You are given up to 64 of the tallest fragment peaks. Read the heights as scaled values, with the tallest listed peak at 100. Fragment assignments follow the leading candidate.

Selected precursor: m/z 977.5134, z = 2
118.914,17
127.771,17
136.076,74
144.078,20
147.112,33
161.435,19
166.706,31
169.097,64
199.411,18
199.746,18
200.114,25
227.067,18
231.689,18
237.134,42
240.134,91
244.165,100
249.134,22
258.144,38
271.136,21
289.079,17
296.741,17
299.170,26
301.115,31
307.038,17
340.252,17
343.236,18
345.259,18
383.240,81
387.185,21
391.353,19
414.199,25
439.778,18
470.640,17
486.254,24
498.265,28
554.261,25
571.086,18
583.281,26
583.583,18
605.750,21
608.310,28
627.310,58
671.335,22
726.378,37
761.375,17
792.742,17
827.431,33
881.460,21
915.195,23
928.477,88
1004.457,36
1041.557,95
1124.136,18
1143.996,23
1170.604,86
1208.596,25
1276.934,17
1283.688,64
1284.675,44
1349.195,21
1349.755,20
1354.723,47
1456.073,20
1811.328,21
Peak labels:
- 1041.557: y9
- 240.134: b3-H2O
- 928.477: y8
- 1170.604: y10
- 383.240: y3
- 1283.688: y11
- 169.097: b2-H2O
- 627.310: y5
- 1354.723: y12
- 237.134: internal-HV
- 258.144: b3
- 726.378: y6
- 147.112: y1
- 827.431: y7
- 301.115: internal-DNA
- 498.265: y4
- 299.170: internal-NAL
- 583.281: b6-NH3
- 414.199: internal-ALDN
- 486.254: b5
- 671.335: b7
- 387.185: internal-SALD
Best match: VSALDNALELTTVEDHVK
P(correct): 0.99
Modifications: none
Molecular formula: C84H140N22O31
Theoretical neutral mass: 1953.0055 Da
Mass error: +3.5 ppm
Backbone bonds with an ion: 13 of 17
From protein: Solute carrier family 12 member 1 (SLC12A1, Q13621)
Location: 661-678
Taxon: Homo sapiens
Neutral mass: 1953.012 Da
Order not fixed by the main ion series: V1-A3, L4-D5, H16-V17

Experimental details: Organism: Homo sapiens. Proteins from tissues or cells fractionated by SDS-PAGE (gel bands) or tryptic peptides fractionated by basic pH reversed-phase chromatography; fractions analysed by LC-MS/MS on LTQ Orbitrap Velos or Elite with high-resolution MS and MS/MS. Conditions of this sample: clinical group: histologically normal; time: adult; material: kidney; extract: basic reversed-phase peptide fractionation; method: basic reversed-phase fractionation, LTQ Orbitrap Velos; fraction: 09. Precursor fragmentation: HCD.